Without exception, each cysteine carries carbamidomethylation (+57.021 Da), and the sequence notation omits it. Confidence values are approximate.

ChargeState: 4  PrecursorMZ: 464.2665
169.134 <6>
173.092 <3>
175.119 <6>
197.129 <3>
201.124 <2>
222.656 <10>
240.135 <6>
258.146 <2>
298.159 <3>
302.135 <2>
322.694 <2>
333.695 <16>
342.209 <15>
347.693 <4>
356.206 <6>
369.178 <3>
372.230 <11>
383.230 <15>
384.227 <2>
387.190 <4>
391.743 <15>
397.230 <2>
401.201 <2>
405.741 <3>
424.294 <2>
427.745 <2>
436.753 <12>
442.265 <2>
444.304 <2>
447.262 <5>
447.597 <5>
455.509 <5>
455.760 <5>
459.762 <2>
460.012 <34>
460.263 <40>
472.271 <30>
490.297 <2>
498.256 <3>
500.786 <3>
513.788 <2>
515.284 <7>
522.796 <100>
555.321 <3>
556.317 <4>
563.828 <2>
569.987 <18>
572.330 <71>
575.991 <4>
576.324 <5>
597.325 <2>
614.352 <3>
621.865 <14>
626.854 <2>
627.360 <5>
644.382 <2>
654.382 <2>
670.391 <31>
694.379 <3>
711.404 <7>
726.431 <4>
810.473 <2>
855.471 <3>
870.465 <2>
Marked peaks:
175.119 y1
444.304 y3
222.656 y3++
644.382 y5
322.694 y5++
372.230 y6++
436.753 y7++
472.271 y8++
522.796 y9++
572.330 y10++
621.865 y11++
670.391 y12++
447.262 y12+++
575.991 y15+++
258.146 b2
387.190 b3
515.284 b4
711.404 b6
356.206 b6++
810.473 b7
405.741 b7++
556.317 y4-NH3
627.360 y5-NH3
726.431 y6-NH3
855.471 y7-NH3
427.745 y7-H2O++
513.788 y9-H2O++
240.135 b2-H2O
369.178 b3-H2O
498.256 b4-NH3
298.159 b5-NH3++
694.379 b6-NH3
347.693 b6-NH3++
397.230 b7-NH3++
597.325 b11-NH3++
459.762 precursor-H2O++++
460.012 precursor-NH3++++
169.134 PV-CO internal
173.092 TA internal
197.129 PV internal
201.124 VT internal
302.135 TAE internal
424.294 KPVV internal
447.597 y12+++ iso1
460.263 precursor-NH3++++ iso1
576.324 y15+++ iso1
Call: KEEKPVVTAEVAELRR, 99%
PTMs: none
Molecular formula: C80H140N24O26
Calculated mass: 1853.0371 Da
Mass error: -0.1 ppm
Cleavages seen: 13 of 15
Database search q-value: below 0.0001
Organism: Ferrimicrobium acidiphilum
Observed mass: 1853.037 Da
Residues whose order the peaks leave open: A12-E13, L14-R15

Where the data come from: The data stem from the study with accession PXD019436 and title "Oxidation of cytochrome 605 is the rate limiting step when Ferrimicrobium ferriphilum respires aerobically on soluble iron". The analysed material came from Ferrimicrobium acidiphilum DSM 19497. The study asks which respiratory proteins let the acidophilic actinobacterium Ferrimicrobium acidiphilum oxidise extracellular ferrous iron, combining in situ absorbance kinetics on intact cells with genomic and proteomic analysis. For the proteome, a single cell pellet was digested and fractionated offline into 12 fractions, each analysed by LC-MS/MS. Experimental condition: strain: DSM 19497; material: cells. The digestion used trypsin. Instrument: Orbitrap Fusion; fragmentation: HCD.